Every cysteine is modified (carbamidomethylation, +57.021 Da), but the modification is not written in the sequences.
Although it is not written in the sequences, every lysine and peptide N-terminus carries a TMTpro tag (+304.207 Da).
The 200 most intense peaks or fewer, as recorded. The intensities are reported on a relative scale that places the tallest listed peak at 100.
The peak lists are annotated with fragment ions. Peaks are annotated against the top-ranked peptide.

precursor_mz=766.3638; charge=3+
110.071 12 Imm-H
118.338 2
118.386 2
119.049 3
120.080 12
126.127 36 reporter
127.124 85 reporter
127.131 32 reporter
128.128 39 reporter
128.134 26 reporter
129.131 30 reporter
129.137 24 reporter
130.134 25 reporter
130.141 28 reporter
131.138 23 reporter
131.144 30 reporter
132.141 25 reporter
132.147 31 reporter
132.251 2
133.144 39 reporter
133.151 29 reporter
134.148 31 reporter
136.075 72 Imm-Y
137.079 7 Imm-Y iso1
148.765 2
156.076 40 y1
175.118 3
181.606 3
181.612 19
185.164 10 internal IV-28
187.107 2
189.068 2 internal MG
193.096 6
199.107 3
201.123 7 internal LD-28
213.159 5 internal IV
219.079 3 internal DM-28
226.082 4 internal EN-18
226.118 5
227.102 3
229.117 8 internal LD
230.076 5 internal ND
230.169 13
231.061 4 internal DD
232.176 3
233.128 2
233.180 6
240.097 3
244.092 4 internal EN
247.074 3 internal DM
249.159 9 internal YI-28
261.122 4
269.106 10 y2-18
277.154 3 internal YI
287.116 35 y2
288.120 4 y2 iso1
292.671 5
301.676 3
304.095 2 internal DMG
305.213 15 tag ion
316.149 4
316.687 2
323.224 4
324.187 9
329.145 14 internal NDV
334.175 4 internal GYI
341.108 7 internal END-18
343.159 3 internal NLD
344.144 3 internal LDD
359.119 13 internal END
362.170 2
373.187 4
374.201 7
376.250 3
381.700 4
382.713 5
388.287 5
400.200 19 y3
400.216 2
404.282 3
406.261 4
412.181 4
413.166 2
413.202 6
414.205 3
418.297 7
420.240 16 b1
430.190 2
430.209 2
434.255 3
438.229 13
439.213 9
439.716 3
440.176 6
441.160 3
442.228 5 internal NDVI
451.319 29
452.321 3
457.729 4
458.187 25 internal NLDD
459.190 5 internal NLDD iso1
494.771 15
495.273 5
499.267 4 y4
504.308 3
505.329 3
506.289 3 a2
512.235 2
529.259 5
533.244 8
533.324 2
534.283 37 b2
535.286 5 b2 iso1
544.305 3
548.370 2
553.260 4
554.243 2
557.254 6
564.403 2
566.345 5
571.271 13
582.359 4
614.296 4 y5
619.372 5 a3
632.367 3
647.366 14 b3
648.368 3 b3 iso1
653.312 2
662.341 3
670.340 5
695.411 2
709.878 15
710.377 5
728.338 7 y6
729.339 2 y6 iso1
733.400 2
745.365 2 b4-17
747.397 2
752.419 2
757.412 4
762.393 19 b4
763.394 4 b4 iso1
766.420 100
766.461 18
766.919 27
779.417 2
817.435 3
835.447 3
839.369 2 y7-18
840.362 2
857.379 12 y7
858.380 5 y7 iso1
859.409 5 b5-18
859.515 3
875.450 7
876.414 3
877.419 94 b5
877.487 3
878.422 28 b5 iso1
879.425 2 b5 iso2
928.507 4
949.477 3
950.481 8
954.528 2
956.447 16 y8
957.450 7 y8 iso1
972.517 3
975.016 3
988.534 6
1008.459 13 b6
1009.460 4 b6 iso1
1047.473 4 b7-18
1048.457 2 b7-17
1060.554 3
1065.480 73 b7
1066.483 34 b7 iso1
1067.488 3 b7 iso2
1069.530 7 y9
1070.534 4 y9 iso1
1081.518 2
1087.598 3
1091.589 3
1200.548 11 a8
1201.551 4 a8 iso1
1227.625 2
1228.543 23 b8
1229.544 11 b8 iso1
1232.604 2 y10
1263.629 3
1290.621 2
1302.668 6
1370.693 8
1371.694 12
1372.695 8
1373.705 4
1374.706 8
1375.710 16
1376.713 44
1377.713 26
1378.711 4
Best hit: DNLDDMGYIVENDVIMH
Confidence in the match: 0.99
Mods: only the fixed ones
Chemical formula: C92[13C]7H154N22[15N]2O34S2
Calculated mass: 2296.0676 Da
Explained intensity: 65%
Bonds covered: 16 of 16
From protein: Ubiquinone biosynthesis monooxygenase COQ6, mitochondrial (COQ6, Q9Y2Z9)
Organism: Homo sapiens
Cleavage: one end was not made by the enzyme

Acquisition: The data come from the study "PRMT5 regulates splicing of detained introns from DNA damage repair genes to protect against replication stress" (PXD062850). Source organism: Homo sapiens. Experimental condition: material: Merkel cell carcinoma cells. Proteolytic enzyme: trypsin. Measured on Orbitrap Eclipse (HCD).